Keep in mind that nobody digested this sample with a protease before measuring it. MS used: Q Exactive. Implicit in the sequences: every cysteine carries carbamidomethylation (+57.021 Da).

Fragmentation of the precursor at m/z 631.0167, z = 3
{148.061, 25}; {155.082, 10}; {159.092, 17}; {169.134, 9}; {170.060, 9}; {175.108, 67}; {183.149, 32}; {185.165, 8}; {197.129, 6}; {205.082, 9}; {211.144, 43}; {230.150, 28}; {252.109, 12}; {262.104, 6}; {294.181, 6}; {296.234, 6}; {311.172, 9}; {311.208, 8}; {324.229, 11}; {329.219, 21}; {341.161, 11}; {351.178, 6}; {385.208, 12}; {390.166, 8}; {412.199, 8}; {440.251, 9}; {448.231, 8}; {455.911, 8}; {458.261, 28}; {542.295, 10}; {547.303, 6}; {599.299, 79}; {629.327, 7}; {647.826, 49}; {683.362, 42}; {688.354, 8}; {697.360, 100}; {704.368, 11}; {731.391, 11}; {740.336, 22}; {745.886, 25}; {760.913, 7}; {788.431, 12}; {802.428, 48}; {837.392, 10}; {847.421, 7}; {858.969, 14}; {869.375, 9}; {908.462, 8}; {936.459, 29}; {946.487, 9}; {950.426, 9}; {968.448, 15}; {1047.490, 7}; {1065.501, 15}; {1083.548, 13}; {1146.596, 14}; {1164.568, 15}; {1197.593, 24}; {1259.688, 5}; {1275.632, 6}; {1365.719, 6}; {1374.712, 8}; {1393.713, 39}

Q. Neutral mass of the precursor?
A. 1890.028 Da, found by subtracting 1.00728 from the m/z and multiplying the difference by 3.

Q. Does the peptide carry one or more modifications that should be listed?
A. No, none to report.

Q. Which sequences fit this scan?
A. TKVEPYEVHNPVPLIVG - 99%

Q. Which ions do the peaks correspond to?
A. 169.134 is PV-28 internal; 175.108 is y2; 183.149 is PL-28 internal; 197.129 is PV internal; 211.144 is PL internal; 230.150 is b2; 252.109 is HN internal; 294.181 is PVP internal; 311.172 is NPV internal; 311.208 is b3-18; 324.229 is PLI internal; 329.219 is b3; 351.178 is b6-17(2+); 390.166 is EPY internal; 440.251 is b4-18; 448.231 is VHNP internal; 458.261 is b4; 599.299 is b10(2+); 647.826 is b11(2+); 688.354 is b12-18(2+); 697.360 is b12(2+); 740.336 is PYEVHN internal; 745.886 is b13(2+); 802.428 is b14(2+); 847.421 is b7; 858.969 is b15(2+); 946.487 is b8; 1083.548 is b9; 1197.593 is b10; 1365.719 is a12; 1393.713 is b12